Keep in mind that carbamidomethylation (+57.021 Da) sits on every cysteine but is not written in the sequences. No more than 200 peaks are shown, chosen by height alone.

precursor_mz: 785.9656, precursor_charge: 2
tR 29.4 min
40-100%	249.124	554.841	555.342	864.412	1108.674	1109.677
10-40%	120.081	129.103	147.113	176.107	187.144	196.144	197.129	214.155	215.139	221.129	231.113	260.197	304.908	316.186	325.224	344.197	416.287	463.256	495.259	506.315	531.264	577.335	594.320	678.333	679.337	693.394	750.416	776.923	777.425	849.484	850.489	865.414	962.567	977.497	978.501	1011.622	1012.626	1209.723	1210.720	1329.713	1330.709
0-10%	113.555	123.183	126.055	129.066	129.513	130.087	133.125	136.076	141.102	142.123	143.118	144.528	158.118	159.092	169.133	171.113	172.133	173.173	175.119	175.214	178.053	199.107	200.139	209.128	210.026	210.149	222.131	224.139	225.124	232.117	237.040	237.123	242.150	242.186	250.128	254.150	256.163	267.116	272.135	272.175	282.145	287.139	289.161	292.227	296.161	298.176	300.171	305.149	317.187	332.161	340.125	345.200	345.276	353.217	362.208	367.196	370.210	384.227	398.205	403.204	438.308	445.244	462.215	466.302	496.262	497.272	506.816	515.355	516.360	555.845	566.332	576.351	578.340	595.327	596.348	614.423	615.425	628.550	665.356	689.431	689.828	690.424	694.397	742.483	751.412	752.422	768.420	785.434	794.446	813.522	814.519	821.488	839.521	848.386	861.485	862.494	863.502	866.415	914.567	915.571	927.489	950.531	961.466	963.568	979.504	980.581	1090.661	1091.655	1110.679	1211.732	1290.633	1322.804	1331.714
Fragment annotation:
y1: 147.11
y2: 260.20
y4: 416.29
y5: 515.36
y6: 614.42
y7: 742.48
y8: 813.52
y9: 914.57
y10: 1011.62
y10(2+): 506.32
y11: 1108.67
y11(2+): 554.84
y12: 1209.72
y13: 1322.80
b2: 249.12
b3: 362.21
b4: 463.26
y1-18: 129.10
y1-17: 130.09
y2-18: 242.19
y11-18: 1090.66
b2-18: 231.11
b3-18: 344.20
b4-18: 445.24
a2: 221.13
internal TP-28: 171.11
internal TI-28: 187.14
internal TI-18: 197.13
internal TP: 199.11
internal TI: 215.14
internal TPP: 296.16
internal TIT-18: 298.18
internal TIT: 316.19
internal PPTA: 367.20
internal QVVG: 384.23
internal PTAQ: 398.21
internal PPTAQ: 495.26
internal PTAQV: 497.27
immonium F: 120.08
a2 13C: 222.13
b2-18 13C: 232.12
b2 13C: 250.13
internal TIT 13C: 317.19
b3-18 13C: 345.20
internal PPTAQ 13C: 496.26
y10(2+) 13C: 506.82
y5 13C: 516.36
y11(2+) 13C: 555.34
y11(2+) 13C2: 555.85
y6 13C: 615.43
y8 13C: 814.52
y9 13C: 915.57
y10 13C: 1012.63
y11-18 13C: 1091.66
y11 13C: 1109.68
y11 13C2: 1110.68
y12 13C: 1210.72
y12 13C2: 1211.73
Rank 1: FTITPPTAQVVGVLK
ID confidence: secure, 99%
Other contenders: none close
Modifications: none
Elemental formula: C74H123N17O20
Theoretical neutral mass: 1569.9130 Da
Precursor error: +2.3 ppm
Matched intensity: 55%
Backbone bonds with an ion: 12 of 14
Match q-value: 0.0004
Protein match: F-actin-capping protein subunit alpha-1 (CAPZA1, P52907)
Position in protein: 179-193
Residues whose order the peaks leave open: F1-T2, G12-V13

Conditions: This one is from Homo sapiens. The sample: strain: SW1353. Digestion protease: trypsin. The mass spectrometer was Q Exactive HF.